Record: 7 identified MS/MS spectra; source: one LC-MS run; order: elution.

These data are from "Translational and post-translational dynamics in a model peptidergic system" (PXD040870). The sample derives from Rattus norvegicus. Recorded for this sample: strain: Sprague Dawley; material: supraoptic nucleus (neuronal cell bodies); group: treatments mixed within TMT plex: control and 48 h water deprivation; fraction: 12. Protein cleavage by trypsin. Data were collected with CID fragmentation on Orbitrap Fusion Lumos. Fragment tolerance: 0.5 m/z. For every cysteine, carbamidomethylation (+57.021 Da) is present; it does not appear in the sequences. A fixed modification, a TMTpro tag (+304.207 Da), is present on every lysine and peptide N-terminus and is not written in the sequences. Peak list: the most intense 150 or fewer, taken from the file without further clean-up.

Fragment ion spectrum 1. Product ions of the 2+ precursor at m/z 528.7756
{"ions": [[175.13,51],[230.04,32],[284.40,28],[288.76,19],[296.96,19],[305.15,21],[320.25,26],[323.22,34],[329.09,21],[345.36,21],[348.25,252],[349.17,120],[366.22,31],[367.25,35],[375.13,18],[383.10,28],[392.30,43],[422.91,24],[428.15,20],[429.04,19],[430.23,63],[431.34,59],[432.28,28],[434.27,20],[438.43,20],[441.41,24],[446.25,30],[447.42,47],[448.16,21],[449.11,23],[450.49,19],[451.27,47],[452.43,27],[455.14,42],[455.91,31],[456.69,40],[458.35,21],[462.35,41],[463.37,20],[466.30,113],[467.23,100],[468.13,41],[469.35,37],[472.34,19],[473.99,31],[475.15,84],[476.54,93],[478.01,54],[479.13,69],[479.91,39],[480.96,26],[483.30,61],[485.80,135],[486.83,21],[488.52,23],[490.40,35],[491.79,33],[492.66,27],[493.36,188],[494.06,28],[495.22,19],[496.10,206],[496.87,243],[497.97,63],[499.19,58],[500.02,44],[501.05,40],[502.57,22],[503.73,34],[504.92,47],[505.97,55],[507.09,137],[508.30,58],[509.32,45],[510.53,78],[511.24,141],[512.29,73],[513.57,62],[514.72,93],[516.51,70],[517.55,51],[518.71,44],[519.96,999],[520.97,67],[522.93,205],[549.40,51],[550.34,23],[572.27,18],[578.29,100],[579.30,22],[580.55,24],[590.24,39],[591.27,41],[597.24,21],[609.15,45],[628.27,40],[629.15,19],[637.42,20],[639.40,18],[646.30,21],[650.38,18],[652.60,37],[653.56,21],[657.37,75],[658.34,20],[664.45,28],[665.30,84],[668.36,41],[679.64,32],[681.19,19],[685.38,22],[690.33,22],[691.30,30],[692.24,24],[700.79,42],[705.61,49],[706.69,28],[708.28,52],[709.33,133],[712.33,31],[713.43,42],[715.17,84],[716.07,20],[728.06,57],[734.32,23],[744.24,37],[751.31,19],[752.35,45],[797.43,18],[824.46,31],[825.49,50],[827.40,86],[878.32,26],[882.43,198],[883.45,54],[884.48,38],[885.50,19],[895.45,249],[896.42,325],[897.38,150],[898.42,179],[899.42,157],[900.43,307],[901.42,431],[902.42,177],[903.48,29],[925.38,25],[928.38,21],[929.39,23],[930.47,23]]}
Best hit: SSVCSGR
ID confidence: probable
Neutral mass: 1055.537 Da
Peaks accounted for: 175.13 = y1, 392.30 = b1, 451.27 = a2, 519.96 = prec-H2O++, 578.29 = y5 or b3, 665.30 = y6, 825.49 = b5, 882.43 = b6, 883.45 = b6 isotope

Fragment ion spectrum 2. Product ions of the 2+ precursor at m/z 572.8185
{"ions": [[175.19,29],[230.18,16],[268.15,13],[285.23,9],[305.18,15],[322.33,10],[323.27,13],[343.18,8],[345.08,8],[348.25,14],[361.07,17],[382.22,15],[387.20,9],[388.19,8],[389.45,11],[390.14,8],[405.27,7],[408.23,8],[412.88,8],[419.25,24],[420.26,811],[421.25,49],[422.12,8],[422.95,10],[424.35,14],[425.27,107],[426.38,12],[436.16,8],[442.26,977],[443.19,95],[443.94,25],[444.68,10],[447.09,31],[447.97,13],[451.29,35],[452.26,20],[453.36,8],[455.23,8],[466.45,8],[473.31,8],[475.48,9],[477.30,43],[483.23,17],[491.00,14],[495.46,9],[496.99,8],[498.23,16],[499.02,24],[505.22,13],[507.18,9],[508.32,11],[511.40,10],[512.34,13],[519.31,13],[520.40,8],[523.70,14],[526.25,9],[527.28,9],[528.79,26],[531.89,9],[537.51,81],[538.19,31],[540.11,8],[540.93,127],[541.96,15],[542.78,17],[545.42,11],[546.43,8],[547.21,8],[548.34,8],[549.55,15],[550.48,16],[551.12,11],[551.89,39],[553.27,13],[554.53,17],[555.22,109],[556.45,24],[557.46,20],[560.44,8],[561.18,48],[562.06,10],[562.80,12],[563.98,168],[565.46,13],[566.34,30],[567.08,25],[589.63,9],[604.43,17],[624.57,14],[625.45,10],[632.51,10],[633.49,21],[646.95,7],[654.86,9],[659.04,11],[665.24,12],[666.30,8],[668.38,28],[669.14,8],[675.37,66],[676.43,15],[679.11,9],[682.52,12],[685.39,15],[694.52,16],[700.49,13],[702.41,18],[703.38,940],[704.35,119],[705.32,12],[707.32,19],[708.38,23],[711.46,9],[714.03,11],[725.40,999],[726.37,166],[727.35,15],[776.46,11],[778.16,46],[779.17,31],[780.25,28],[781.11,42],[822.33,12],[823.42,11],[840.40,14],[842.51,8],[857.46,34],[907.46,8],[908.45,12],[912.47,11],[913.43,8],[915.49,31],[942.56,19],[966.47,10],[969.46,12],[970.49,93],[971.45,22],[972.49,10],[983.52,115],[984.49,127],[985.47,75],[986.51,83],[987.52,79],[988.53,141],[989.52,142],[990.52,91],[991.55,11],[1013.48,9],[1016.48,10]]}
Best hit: DGPEPGLR
ID confidence: confident
Neutral mass: 1143.622 Da
Peaks accounted for: 175.19 = y1, 420.26 = b1, 421.25 = b1 isotope, 425.27 = y4-NH3, 426.38 = y4-NH3 isotope, 442.26 = y4, 443.19 = y4 isotope, 477.30 = b2, 563.98 = prec-H2O++, 668.38 = y6, 675.37 = a4, 703.38 = b4, 704.35 = b4 isotope, 708.38 = y7-NH3, 725.40 = y7, 726.37 = y7 isotope, 857.46 = b6, 970.49 = b7, 971.45 = b7 isotope

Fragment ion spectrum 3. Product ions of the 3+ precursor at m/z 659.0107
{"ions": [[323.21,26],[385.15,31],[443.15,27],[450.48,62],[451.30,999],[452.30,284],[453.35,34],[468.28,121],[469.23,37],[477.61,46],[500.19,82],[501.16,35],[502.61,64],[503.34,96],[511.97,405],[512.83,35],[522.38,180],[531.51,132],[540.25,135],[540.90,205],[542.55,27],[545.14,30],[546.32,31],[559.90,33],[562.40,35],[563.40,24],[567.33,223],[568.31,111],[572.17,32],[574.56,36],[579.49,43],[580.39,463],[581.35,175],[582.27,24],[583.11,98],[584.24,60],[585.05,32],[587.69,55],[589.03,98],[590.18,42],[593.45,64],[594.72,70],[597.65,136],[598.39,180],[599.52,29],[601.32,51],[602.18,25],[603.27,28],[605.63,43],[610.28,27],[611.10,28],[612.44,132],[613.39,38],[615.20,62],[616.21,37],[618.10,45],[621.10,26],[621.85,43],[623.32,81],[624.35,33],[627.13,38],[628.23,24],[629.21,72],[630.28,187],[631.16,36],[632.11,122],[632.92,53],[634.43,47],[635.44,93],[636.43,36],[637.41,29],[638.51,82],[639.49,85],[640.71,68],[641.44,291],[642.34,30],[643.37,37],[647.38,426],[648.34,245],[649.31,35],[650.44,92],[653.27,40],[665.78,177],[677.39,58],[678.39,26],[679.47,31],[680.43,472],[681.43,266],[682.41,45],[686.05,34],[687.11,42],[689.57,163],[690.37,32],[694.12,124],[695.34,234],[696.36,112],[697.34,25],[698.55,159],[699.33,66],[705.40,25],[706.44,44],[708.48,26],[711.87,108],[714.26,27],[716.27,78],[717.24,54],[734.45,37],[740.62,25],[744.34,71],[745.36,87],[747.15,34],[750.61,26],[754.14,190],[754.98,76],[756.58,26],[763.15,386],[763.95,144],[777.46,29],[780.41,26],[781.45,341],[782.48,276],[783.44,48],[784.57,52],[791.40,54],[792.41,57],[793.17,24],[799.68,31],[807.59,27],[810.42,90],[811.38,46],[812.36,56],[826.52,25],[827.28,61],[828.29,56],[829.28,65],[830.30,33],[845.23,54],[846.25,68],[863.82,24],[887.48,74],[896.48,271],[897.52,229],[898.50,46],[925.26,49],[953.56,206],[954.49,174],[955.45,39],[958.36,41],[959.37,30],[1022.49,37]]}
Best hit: YVLTDGPDDDEK
ID confidence: confident
Neutral mass: 1974.010 Da
Peaks accounted for: 451.30 = y1, 452.30 = y1 isotope, 468.28 = b1, 469.23 = b1 isotope, 511.97 = y6++, 540.25 = y7++, 567.33 = b2, 568.31 = b2 isotope, 580.39 = y2, 581.35 = y2 isotope, 680.43 = b3, 681.43 = b3 isotope, 695.34 = y3, 696.36 = y3 isotope, 698.55 = b10++, 763.15 = b11++, 781.45 = b4, 810.42 = y4, 811.38 = y4 isotope, 896.48 = b5, 953.56 = b6, 1022.49 = y6

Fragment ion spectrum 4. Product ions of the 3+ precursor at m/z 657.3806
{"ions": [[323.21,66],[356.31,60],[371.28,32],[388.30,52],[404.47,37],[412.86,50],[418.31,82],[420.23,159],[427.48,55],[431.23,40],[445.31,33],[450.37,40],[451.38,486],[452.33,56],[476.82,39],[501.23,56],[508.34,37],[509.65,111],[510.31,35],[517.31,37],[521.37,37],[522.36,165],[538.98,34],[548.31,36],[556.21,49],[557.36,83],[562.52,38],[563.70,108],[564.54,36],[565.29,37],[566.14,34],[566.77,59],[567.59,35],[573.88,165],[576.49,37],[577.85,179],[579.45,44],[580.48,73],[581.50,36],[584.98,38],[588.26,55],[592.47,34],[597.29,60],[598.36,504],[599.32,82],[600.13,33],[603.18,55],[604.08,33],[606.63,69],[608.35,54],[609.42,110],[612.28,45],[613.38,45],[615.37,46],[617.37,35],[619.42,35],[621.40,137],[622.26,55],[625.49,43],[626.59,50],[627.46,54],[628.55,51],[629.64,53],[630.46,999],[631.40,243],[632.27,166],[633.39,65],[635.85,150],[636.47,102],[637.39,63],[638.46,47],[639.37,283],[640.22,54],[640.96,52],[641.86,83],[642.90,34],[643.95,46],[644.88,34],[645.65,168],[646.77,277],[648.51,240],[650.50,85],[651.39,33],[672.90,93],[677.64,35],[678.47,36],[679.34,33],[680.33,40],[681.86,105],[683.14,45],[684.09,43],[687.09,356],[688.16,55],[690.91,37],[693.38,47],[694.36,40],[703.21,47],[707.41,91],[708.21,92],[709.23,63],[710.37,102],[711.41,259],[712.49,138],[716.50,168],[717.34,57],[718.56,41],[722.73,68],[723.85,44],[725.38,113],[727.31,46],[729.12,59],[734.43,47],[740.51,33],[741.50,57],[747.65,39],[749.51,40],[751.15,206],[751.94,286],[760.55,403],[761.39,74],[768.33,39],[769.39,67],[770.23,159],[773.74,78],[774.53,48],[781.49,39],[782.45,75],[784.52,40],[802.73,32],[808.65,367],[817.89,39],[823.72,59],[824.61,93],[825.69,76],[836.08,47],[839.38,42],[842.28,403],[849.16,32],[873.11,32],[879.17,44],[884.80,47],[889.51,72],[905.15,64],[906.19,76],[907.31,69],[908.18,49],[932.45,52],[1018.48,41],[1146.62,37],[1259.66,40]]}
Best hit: ISQQQEQLLM(ox)K
ID confidence: probable
Neutral mass: 1969.120 Da
Peaks accounted for: 418.31 = b1, 451.38 = y1, 452.33 = y1 isotope, 509.65 = b6++, 573.88 = b7++, 598.36 = y2, 599.32 = y2 isotope, 621.40 = b8-H2O++, 630.46 = b8++, 687.09 = b9++, 711.41 = y3, 712.49 = y3 isotope, 760.55 = b10++, 824.61 = y4, 889.51 = b5, 1018.48 = b6, 1146.62 = b7, 1259.66 = b8

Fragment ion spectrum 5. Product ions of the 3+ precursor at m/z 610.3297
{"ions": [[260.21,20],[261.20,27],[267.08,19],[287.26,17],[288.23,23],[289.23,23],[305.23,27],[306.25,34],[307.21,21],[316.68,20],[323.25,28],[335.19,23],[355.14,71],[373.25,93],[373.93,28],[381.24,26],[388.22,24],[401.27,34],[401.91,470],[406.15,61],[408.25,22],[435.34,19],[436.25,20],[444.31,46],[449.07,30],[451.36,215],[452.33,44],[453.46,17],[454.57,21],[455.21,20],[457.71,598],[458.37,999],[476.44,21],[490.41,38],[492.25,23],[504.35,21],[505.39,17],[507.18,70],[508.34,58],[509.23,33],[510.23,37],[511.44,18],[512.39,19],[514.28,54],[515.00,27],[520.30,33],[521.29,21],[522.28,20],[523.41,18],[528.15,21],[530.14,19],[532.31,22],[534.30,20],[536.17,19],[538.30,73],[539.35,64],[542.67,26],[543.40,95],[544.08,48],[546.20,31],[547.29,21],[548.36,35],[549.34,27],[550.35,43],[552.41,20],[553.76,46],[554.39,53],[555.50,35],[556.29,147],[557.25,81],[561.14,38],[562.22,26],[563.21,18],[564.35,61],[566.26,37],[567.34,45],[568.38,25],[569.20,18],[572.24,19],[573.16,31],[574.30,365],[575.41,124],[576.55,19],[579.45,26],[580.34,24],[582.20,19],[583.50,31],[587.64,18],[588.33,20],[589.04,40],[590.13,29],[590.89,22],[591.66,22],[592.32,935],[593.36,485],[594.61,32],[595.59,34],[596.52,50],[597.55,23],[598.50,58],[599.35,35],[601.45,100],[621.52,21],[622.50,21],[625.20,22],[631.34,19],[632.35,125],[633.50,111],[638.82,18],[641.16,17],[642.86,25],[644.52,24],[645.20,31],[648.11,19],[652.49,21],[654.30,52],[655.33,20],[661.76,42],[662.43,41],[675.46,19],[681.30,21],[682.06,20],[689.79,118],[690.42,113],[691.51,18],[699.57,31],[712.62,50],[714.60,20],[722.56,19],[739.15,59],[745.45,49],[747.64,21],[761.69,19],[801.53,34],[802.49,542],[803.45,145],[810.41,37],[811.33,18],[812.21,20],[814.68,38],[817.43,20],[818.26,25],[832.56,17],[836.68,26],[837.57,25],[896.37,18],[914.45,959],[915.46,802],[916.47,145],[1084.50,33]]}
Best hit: QGAALGIPYFTACR
ID confidence: confident
From protein: Quinone oxidoreductase (Cryz, Q6AYT0)
Location: 125-138
Protein's organism: Rattus norvegicus
Neutral mass: 1827.967 Da
Peaks accounted for: 335.19 = y2, 373.25 = b5++, 401.91 = b6++, 406.15 = y3, 457.71 = y7++, 458.37 = b7++, 507.18 = y4, 632.35 = b4, 654.30 = y5, 655.33 = y5 isotope, 689.79 = y13-H2O++, 745.45 = b5, 802.49 = b6, 803.45 = b6 isotope, 817.43 = y6, 914.45 = y7, 1084.50 = y9

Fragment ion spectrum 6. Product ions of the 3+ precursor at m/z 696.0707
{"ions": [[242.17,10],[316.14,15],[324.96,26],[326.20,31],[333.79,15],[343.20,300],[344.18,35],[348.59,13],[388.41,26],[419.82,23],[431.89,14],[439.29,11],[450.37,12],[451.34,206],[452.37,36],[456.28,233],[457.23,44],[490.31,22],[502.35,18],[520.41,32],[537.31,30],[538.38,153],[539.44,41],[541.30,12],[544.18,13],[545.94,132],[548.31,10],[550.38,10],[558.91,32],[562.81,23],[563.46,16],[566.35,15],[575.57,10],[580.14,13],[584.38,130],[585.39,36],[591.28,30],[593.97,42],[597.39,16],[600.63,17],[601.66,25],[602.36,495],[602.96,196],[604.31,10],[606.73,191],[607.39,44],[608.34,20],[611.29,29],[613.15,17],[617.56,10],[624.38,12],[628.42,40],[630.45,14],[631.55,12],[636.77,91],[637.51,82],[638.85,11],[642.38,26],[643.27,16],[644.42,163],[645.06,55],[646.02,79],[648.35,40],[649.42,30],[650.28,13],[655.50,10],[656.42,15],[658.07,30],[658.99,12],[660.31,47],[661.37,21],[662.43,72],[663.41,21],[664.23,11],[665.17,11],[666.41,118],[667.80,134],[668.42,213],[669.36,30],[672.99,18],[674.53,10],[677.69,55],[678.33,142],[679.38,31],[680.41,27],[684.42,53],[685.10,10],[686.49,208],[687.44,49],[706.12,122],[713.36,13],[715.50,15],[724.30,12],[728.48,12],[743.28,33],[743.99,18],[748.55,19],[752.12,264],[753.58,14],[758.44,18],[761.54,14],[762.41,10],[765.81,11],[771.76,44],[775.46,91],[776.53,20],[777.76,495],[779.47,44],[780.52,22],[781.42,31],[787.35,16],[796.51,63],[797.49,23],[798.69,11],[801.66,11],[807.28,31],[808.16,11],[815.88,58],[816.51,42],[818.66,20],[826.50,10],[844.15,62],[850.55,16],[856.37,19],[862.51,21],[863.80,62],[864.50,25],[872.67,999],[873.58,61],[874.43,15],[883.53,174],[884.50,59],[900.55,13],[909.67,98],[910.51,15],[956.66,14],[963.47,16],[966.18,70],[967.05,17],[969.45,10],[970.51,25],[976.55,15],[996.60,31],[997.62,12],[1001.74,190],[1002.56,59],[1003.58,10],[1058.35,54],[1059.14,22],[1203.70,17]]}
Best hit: GSAAALSNNLSVLQLPAR
ID confidence: probable
From protein: WD repeat domain 54 (Wdr54, D3ZX63)
Location: 12-29
Protein's organism: Rattus norvegicus
Neutral mass: 2085.190 Da
Peaks accounted for: 326.20 = y3-NH3, 343.20 = y3, 456.28 = y4, 457.23 = y4 isotope, 520.41 = b3, 545.94 = b9++, 584.38 = y5, 585.39 = y5 isotope, 591.28 = b4, 602.36 = b10++, 636.77 = b11-H2O++, 644.42 = b5-H2O, 662.43 = b5, 663.41 = b5 isotope, 686.49 = b12-H2O++, 752.12 = b13++, 775.46 = b6, 776.53 = b6 isotope, 779.47 = y7-NH3, 780.52 = y7-NH3 isotope, 796.51 = y7, 797.49 = y7 isotope, 862.51 = b7, 872.67 = b15++, 883.53 = y8, 884.50 = y8 isotope, 996.60 = y9, 997.62 = y9 isotope

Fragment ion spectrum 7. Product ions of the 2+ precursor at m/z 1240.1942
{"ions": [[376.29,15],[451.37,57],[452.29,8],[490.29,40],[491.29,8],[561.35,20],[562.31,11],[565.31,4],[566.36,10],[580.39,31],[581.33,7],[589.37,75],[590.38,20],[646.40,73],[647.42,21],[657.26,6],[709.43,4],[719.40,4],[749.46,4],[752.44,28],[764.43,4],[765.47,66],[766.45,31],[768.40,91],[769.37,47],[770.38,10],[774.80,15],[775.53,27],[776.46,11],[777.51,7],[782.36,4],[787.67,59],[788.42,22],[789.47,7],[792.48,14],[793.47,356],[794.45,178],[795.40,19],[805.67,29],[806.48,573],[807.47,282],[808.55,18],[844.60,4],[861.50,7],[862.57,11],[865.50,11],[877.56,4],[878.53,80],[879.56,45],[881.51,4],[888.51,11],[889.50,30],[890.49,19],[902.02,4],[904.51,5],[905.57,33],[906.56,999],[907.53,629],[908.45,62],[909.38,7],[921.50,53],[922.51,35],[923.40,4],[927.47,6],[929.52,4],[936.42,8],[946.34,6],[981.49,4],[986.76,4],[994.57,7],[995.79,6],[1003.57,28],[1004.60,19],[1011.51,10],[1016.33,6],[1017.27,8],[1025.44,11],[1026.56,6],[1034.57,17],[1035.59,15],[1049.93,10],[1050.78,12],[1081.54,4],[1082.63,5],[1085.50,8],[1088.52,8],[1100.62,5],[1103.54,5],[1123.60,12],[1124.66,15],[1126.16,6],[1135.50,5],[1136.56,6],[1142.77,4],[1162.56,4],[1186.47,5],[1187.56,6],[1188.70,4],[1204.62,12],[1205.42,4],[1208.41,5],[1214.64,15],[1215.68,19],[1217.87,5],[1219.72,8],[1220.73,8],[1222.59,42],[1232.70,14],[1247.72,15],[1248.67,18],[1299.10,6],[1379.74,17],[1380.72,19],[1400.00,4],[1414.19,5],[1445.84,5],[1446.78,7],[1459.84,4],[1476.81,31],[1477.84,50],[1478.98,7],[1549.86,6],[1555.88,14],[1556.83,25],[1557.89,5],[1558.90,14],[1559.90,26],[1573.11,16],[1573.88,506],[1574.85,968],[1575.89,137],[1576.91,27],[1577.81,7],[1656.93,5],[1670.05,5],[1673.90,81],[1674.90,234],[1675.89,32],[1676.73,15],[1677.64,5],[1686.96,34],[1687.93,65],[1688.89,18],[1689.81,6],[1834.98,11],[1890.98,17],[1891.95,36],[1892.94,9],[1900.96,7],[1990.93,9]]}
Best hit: ANVGFLPPFPTLDPEEK
ID confidence: confident
From protein: Afamin (Afm, P36953)
Location: 131-147
Protein's organism: Rattus norvegicus
Neutral mass: 2478.374 Da
Peaks accounted for: 451.37 = y1, 452.29 = y1 isotope, 490.29 = b2, 491.29 = b2 isotope, 561.35 = a3, 580.39 = y2, 581.33 = y2 isotope, 589.37 = b3, 590.38 = b3 isotope, 646.40 = b4, 647.42 = b4 isotope, 765.47 = a5, 775.53 = b5-H2O, 787.67 = y11++, 788.42 = y4-H2O, 793.47 = b5, 794.45 = b5 isotope, 806.48 = y4, 807.47 = y4 isotope, 878.53 = a6, 889.50 = b6-NH3, 890.49 = b6-NH3 isotope, 906.56 = b6, 907.53 = b6 isotope, 921.50 = y5, 922.51 = y5 isotope, 1003.57 = b7, 1004.60 = b7 isotope, 1476.81 = y10, 1556.83 = y11-NH3, 1557.89 = y11-NH3 isotope, 1573.88 = y11, 1673.90 = b13, 1686.96 = y12